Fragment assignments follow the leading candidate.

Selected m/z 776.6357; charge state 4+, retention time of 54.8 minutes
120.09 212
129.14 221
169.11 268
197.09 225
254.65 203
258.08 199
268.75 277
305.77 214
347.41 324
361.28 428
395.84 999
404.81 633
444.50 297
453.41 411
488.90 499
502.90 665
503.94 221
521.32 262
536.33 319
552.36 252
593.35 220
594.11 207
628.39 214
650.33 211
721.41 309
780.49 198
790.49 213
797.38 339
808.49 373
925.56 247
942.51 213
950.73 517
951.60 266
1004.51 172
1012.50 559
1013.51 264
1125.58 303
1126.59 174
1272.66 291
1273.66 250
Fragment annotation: 502.90 [b9^2+] | 404.81 [b7^2+] | 1012.50 [y8] | 950.73 [y15^2+] | 361.28 [b6^2+] | 453.41 [b8^2+] | 808.49 [b7] | 797.38 [y6] | 536.33 [b4] | 721.41 [b6] | 1125.58 [y9] | 1272.66 [y10] | 268.75 [b4^2+] | 1013.51 [y8 13C] | 521.32 [y4] | 552.36 [b10^2+] | 1273.66 [y10 13C] | 925.56 [y7] | 129.14 [a1] | 593.35 [b5] | 790.49 [b7-H2O] | 120.09 [immonium F] | 650.33 [y5] | 1126.59 [y9 13C] | 1004.51 [b9]
Interpretation: RELHGQSPVVTPC(+57.02)NKQFLSQFEMQSR 99%
Modified residues: carbamidomethylation on C13
Molecular formula: C133H211N41O41S2
Cleavages seen: 15 of 25
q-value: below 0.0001
Source protein: Cleavage and polyadenylation specificity factor subunit 6 (Cpsf6, Q6NVF9)
Position in protein: 147-172
Protein's organism: Mus musculus
Measured neutral mass: 3102.514 Da
Residues the ladder does not order: R1-H4, P12-Q16, M23-R26

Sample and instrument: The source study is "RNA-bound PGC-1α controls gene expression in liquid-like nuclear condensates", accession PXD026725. Sample organism: Mus musculus. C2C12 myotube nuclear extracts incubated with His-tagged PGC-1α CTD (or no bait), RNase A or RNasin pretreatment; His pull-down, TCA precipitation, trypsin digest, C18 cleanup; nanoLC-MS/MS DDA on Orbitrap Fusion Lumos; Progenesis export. The proteins underwent trypsin digestion. Fragment m/z values are accurate only to about 0.5.